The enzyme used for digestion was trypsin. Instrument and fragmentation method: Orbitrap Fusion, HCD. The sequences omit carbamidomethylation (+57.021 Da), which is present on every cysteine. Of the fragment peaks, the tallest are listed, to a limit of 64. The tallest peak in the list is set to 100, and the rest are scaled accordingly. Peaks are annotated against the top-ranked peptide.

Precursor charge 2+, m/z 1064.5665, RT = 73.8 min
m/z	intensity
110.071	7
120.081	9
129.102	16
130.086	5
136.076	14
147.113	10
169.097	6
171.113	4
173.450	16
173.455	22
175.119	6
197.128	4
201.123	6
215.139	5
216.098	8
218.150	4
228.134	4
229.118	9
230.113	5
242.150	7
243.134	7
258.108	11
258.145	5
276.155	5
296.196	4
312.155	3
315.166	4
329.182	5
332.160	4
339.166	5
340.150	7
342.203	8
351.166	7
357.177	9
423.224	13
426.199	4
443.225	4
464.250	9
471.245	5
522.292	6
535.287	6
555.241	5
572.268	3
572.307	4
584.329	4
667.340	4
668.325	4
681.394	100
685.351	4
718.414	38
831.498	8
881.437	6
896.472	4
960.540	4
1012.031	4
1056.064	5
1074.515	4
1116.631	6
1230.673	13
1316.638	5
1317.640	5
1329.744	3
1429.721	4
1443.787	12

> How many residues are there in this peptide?
19 residues long.

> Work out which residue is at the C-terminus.
Lysine, i.e. K.

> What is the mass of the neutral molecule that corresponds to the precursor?
M = (m/z − 1.00728) × 2 = 2127.118 Da.

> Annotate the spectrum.
147.113 y1 +K; 276.155 y2 +E; 423.224 y3 +F; 522.292 y4 +V; 718.414 y6 +PV; 831.498 y7 +I; 960.540 y8 +E; 1116.631 y10 +GV; 1230.673 y11 +N; 1329.744 y12 +V; 1443.787 y13 +N; 258.108 b2 +QE; 357.177 b3 +V; 572.268 b5 +SQ; 685.351 b6 +I; 129.102 y1-H2O; 130.086 y1-NH3; 258.145 y2-H2O; 339.166 b3-H2O; 340.150 b3-NH3; 426.199 b4-H2O; 555.241 b5-NH3; 667.340 b6-H2O; 668.325 b6-NH3; 881.437 b8-NH3; 230.113 a2; 329.182 a3; 1056.064 p-NH3++; 296.196 int. PVV; 315.166 int. VSQ; 342.203 int. VEI; 443.225 int. SQIN; 572.307 int. PVVFE; 120.081 immonium F

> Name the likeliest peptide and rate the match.
QEVSQINVNGVEIPVVFEK
Estimated probability: 0.99
Lower-ranked matches: none

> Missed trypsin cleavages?
No missed sites.

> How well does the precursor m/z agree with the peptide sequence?
The calculated m/z equals 1064.5679; accordingly, the error equals -1.3 ppm.

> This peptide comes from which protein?
Zinc protease-like protein (SMUL_1087, A0AA86DXR4, Sulfurospirillum multivorans), residues 3 to 21.